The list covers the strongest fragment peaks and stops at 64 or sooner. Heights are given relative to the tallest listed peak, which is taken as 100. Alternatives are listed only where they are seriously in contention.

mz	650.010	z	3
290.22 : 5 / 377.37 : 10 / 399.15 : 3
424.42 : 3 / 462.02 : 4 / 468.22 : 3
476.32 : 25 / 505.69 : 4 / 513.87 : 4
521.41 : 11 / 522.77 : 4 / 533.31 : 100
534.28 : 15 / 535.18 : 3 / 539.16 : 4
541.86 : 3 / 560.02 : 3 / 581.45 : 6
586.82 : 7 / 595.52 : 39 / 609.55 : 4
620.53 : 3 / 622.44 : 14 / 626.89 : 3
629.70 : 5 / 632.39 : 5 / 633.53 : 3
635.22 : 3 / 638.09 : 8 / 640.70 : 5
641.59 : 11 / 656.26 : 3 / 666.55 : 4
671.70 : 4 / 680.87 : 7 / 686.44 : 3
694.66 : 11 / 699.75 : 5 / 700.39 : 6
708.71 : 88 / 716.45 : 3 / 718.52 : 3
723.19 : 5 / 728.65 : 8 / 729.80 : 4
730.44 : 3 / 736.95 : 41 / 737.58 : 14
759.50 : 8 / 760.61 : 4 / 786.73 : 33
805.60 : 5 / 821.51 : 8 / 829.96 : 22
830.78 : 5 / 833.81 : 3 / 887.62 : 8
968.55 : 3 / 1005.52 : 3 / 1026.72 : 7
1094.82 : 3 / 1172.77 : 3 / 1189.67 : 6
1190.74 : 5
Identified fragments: {"y2 +DR": 290.22, "y3 +S": 377.37, "y4 +V": 476.32, "y5 +G": 533.31, "y7 +IL": 759.50, "b9": 1026.72, "b9^2+": 513.87, "b10 +Y": 1189.67, "b10^2+": 595.52, "b12^2+ +IL": 708.71, "b13^2+ +G": 736.95, "b14^2+ +V": 786.73, "b15^2+ +S": 829.96, "b16^2+ +D": 887.62, "y5 13C": 534.28, "y7 13C": 760.61, "b10 13C": 1190.74}
Rank 1: ALNQNDKELYILGVSDR
How sure: 0.99
Mods: none
Chemical formula: C84H138N24O29
Backbone bonds with an ion: 7 of 16
From protein: Anti-sigma-B factor antagonist (rsbV, P66837)
Organism: Staphylococcus aureus

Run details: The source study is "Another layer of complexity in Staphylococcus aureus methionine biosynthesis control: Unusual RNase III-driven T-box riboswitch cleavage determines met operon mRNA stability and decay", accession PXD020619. Organism: Staphylococcus aureus subsp. aureus str. Newman. The protease here was trypsin. Fragmentation technique: CID. Fragment tolerance: 0.5 m/z.